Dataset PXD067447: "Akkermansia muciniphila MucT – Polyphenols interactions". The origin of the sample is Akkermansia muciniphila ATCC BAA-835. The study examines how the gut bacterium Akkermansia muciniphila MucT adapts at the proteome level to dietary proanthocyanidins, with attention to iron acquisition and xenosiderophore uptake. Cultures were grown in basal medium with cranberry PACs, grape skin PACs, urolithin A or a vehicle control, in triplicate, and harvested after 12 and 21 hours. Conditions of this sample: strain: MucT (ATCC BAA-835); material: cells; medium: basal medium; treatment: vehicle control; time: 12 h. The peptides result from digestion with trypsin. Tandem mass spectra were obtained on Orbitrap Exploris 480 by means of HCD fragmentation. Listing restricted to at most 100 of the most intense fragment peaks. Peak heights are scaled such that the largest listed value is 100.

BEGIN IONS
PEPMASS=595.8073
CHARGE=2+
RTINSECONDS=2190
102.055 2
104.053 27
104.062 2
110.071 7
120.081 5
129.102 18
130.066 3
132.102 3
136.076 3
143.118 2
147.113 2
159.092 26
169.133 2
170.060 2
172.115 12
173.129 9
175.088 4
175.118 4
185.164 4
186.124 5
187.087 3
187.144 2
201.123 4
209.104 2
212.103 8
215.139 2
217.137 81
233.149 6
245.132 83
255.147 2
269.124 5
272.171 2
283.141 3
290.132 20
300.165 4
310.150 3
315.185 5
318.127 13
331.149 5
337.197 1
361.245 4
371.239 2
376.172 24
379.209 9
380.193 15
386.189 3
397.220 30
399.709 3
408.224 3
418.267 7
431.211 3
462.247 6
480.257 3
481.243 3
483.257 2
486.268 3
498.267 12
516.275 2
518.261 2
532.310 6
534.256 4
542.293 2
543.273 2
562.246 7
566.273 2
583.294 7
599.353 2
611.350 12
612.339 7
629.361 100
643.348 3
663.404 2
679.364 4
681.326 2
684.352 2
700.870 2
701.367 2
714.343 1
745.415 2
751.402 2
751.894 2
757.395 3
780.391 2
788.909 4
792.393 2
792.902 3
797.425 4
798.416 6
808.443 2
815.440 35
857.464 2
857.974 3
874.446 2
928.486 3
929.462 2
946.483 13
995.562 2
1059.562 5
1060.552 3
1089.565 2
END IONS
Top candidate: MLMWPNGKTL (99%)
Modified residues: none
Molecular formula: C54H87N13O13S2
Calculated mass: 1189.5988 Da
Mass error: +1.1 ppm
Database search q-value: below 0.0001
Protein: 4-alpha-glucanotransferase (Amuc_1621, B2ULZ7)
Fragment assignments: y1 (132.102) | y2 (233.149) | y3 (361.245) | y4 (418.267) | y5 (532.310) | y6 (629.361) | y6++ (315.185) | y7 (815.440) | y7++ (408.224) | y8 (946.483) | y9 (1059.562) | b2 (245.132) | b3 (376.172) | b4 (562.246) | y2-H2O (215.139) | y6-H2O (611.350) | y6-NH3 (612.339) | y7-H2O (797.425) | y7-NH3 (798.416) | y7-NH3++ (399.709) | y8-NH3 (929.462) | a2 (217.137) | a4 (534.256) | int. GK (186.124) | int. PN (212.103) | int. PNG (269.124) | int. MW-CO (290.132) | int. NGK (300.165) | int. MW (318.127) | int. PNGK (397.220) | int. LMW (431.211) | int. PNGKT (498.267) | M immonium (104.053) | W immonium (159.092)